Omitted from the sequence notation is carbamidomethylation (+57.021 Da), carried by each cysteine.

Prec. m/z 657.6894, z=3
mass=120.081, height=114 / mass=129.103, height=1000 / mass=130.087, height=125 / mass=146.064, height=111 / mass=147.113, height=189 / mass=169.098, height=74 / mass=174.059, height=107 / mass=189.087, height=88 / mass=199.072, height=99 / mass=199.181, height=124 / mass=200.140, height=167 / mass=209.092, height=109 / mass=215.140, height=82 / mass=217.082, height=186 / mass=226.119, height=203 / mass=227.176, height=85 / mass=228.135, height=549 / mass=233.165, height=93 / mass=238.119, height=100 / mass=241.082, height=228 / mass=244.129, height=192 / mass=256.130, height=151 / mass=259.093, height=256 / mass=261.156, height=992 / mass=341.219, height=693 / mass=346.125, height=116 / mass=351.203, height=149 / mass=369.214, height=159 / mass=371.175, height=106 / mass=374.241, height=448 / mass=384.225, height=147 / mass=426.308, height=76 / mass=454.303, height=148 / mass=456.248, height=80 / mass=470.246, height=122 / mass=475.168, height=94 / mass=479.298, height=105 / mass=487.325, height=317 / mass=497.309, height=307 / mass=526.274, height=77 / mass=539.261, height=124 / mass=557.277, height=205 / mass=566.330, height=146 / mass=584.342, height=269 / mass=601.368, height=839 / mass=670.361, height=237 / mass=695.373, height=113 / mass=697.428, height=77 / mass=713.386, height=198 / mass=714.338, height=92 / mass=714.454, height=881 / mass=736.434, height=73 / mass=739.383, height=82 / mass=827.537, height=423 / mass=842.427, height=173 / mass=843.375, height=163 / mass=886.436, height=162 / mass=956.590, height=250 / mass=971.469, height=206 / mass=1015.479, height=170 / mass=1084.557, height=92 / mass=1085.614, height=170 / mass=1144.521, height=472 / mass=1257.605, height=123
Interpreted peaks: {"y_1-H2O": 129.103, "y_1-NH3": 130.087, "a_1": 146.064, "y_1": 147.113, "int. PA": 169.098, "b_1": 174.059, "int. SE-CO": 189.087, "int. SE-H2O": 199.072, "int. LL-CO": 199.181, "int. LN-CO": 200.140, "int. SE": 217.082, "int. LL": 227.176, "int. LN": 228.135, "int. PAS-H2O": 238.119, "int. EE-H2O": 241.082, "y_2-NH3": 244.129, "int. PAS": 256.130, "int. EE": 259.093, "y_2": 261.156, "int. LLN": 341.219, "int. SEE": 346.125, "int. PASI": 369.214, "y_3": 374.241, "int. KPAS": 384.225, "int. LLNL": 454.303, "int. PASIS": 456.248, "b_4": 470.246, "int. SEEE": 475.168, "y_4": 487.325, "b_5-H2O": 539.261, "b_5": 557.277, "y_5-NH3": 584.342, "y_5": 601.368, "b_6": 670.361, "y_6-NH3": 697.428, "y_6": 714.454, "b_7-H2O": 739.383, "y_7": 827.537, "b_8": 886.436, "b_9": 1015.479, "y_9": 1085.614, "b_10": 1144.521, "b_11": 1257.605}
Peptide call: (ac)-MKPASISEEELLNLINK
Est. probability: 0.99
Mods: acetylation on the N-terminus; Elemental formula: C86H147N21O29S; Theoretical neutral mass: 1970.0394 Da; Precursor error: +3.5 ppm; Species: Homo sapiens; Neutral mass: 1970.046 Da; Order not shown by the fragments: K2-A4, S7-E8

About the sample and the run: Species sampled: Homo sapiens. Which fragmentation method? HCD.